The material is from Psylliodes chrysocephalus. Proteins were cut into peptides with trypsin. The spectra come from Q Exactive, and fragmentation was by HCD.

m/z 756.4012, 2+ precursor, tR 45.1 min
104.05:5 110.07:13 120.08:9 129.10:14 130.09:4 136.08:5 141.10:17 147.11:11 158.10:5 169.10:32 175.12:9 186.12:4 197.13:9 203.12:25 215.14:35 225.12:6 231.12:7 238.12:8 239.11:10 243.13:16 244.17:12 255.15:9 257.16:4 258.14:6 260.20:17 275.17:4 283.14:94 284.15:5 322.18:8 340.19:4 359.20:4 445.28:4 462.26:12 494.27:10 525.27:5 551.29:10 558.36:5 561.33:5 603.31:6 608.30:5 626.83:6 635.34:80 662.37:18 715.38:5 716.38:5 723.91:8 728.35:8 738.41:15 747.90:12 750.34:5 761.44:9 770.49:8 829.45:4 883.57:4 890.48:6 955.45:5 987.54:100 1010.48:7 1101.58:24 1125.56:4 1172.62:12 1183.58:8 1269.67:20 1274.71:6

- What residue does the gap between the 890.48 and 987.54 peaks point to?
  Between the peaks lies a gap of 97.06, matching proline (P), for which the residue mass is 97.05.

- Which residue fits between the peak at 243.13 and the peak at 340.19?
  The residue mass of proline (P) is 97.05, which matches the gap of 97.06.

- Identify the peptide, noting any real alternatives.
  ELPANPEVTVSDLK
Confidence: 0.99
Also possible: nothing close

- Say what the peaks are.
  y1-H2O 129.10, y1-NH3 130.09, PA-CO internal 141.10, y1 147.11, PA internal 169.10, a2 215.14, b2-H2O 225.12, b2 243.13, y2 260.20, PAN internal 283.14, b3-H2O 322.18, b3 340.19, y4 462.26, y9++ 494.27, b5 525.27, y10++ 551.29, PANPEV internal 608.30, y12-NH3++ 626.83, y12++ 635.34, y6 662.37, y7 761.44, y8 890.48, y9 987.54, y10 1101.58, y11 1172.62, y12 1269.67
Probable co-eluting peptide: HTLC[Carbamidomethyl]MNVVLGIQK/2 at m/z 756.90, with b2 239.11, y2 275.17, y4 445.28, y5 558.36, b8 955.45, b10 1125.56